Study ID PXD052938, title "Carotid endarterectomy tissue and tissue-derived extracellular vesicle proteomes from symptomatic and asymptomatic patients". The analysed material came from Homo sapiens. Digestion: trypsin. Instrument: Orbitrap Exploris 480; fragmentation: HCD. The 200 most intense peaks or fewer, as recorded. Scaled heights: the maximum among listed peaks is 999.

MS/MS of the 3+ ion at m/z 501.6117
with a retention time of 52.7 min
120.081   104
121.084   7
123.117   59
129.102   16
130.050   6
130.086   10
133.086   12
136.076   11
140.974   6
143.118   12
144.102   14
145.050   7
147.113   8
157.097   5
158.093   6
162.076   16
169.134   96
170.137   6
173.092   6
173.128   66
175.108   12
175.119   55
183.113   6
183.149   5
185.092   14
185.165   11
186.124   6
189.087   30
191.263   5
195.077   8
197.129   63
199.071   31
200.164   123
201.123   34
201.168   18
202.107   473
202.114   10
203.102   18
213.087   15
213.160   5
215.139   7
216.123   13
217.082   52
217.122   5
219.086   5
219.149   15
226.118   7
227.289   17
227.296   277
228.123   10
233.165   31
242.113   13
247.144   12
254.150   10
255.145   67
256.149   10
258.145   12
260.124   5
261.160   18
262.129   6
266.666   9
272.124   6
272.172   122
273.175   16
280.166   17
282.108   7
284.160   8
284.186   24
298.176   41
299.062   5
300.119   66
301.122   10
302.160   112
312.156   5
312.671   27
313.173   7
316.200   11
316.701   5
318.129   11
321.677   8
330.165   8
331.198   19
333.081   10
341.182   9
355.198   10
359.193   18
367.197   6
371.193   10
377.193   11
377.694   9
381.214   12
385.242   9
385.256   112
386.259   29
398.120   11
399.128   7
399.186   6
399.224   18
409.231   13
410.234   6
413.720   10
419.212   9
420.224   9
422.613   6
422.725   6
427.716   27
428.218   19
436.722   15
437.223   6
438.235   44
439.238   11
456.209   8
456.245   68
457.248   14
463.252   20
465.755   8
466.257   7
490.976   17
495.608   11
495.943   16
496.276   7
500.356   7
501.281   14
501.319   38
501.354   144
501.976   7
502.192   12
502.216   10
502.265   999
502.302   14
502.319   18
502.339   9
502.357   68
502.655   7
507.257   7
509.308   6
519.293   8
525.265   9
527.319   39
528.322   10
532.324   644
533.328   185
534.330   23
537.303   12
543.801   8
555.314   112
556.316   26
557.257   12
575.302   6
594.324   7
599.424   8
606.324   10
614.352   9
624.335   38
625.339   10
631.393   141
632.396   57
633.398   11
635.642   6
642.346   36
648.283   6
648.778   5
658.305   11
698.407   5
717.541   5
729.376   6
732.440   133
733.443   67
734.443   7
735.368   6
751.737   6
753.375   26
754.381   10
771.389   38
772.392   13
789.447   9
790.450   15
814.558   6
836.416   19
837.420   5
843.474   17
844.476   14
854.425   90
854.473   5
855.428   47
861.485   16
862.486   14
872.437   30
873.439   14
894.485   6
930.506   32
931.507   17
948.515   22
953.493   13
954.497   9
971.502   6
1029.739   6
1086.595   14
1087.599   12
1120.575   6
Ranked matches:
1. PVTTGVSETVFLPR (confident)
Modified residues: none
Molecular formula: C68H111N17O21
Precursor error: -0.5 ppm
Share of listed intensity explained: 52%
Bonds covered: 12 of 13
Source protein: HLA class II histocompatibility antigen, DR alpha chain (HLA-DRA, P01903)
Position in protein: 152-165
Species: Homo sapiens
Precursor neutral mass: 1501.813 Da
Order not fixed by the main ion series: P1-V2
Peaks accounted for: imm(F) 120.08, imm(F) 13C 121.08, internal GV-28 129.10, internal GV 157.10, y1-17 158.09, a2 169.13, a2 13C 170.14, internal VT-28 173.13, internal TT-28 175.11, y1 175.12, internal VT-18 183.11, internal TT-18 185.09, internal SE-28 189.09, b2 197.13, internal SE-18 199.07, internal VT 201.12, internal TT 203.10, internal SE 217.08, internal VF-28 219.15, internal FL-28 233.17, internal TTG-18 242.11, internal VF 247.14, y2-17 255.15, y2-17 13C 256.15, internal TGV 258.15, internal TTG 260.12, internal FL 261.16, y4^2+ 266.67, y2 272.17, y2 13C 273.18, b3-18 280.17, b3 298.18, internal SET-18 300.12, internal SET-18 13C 301.12, internal ETV-18 312.16, y5^2+ 316.20, y5^2+ 13C 316.70, internal SET 318.13, internal ETV 330.17, internal VTTG 359.19, b4-18 381.21, y3 385.26, y3 13C 386.26, b4 399.22, b5-18 438.24, b5-18 13C 439.24, b5 456.25, b5 13C 457.25, y8-18^2+ 465.76, y8-18^2+ 13C 466.26, precursor-18^3+ 495.61, precursor-18^3+ 13C 495.94, precursor-18^3+ 13C2 496.28, a6 527.32, a6 13C 528.32, y4 532.32, y4 13C 533.33, y4 13C2 534.33, b6-18 537.30, y10-18^2+ 543.80, b6 555.31, b6 13C 556.32, y11-18^2+ 594.32, a7 614.35, b7-18 624.34, b7-18 13C 625.34, y5 631.39, y5 13C 632.40, y5 13C2 633.40, b7 642.35, y6 732.44, y6 13C 733.44, y6 13C2 734.44, b8-18 753.38, b8-18 13C 754.38, b8 771.39, b8 13C 772.39, y7-18 843.47, y7-18 13C 844.48, b9-18 854.43, b9-18 13C 855.43, y7 861.49, y7 13C 862.49, b9 872.44, b9 13C 873.44, y8-18 930.51, y8-18 13C 931.51, y8 948.52, b10-18 953.49, b10-18 13C 954.50, b10 971.50, y10-18 1086.60, y10-18 13C 1087.60